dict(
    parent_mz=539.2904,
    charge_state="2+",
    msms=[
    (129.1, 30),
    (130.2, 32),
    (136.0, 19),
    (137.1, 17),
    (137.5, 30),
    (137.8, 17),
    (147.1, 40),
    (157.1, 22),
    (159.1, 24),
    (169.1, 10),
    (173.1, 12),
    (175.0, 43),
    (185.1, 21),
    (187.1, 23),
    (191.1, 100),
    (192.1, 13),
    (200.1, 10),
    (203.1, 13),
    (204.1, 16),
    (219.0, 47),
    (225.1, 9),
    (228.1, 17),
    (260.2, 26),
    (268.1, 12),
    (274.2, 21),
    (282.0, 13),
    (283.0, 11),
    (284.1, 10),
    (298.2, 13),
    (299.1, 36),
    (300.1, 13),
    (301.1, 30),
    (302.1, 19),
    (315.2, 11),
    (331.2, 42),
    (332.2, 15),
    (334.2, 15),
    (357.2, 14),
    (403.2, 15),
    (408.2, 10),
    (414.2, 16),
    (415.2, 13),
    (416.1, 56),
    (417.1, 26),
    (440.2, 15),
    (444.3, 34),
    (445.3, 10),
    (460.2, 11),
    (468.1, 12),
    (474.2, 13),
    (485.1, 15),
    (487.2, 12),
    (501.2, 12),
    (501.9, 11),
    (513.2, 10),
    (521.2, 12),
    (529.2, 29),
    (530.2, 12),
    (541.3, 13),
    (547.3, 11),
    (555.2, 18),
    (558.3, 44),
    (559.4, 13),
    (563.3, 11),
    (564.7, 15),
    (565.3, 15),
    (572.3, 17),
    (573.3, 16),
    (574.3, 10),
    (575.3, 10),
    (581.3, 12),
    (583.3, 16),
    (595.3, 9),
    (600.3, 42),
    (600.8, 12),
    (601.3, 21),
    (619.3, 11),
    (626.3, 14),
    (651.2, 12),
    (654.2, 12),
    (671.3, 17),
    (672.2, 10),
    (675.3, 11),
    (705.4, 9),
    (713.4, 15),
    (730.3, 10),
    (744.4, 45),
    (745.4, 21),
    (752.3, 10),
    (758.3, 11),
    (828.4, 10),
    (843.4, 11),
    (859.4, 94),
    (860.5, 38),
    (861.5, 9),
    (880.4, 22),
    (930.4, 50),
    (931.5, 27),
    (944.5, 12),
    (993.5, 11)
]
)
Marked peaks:
147.1,y1
260.2,y2
331.2,y3
444.3,y4
558.3,y5
744.4,y6
859.4,y7
930.4,y8
219.0,b2
334.2,b3
129.1,y1-H2O
541.3,y5-NH3
191.1,a2
159.1,imm(W)
445.3,y4 13C
559.4,y5 13C
745.4,y6 13C
860.5,y7 13C
Proposed sequence: FADWNLALK (prob. 99%)
Theoretical neutral mass: 1076.5655 Da | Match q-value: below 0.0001 | Organism: Trichodesmium erythraeum | Measured neutral mass: 1076.566 Da

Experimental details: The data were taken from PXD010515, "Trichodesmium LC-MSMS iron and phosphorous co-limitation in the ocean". Source species: Trichodesmium erythraeum IMS101. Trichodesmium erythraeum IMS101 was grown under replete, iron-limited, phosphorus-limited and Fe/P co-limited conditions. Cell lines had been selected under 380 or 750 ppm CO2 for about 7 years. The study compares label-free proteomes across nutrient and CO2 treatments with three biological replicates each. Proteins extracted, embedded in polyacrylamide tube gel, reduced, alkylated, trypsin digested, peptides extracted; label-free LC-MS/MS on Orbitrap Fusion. Sample conditions: strain: IMS101. Digested with trypsin. Which instrument? Orbitrap Fusion. Fragments were measured at unit resolution, so match them within 0.5 m/z.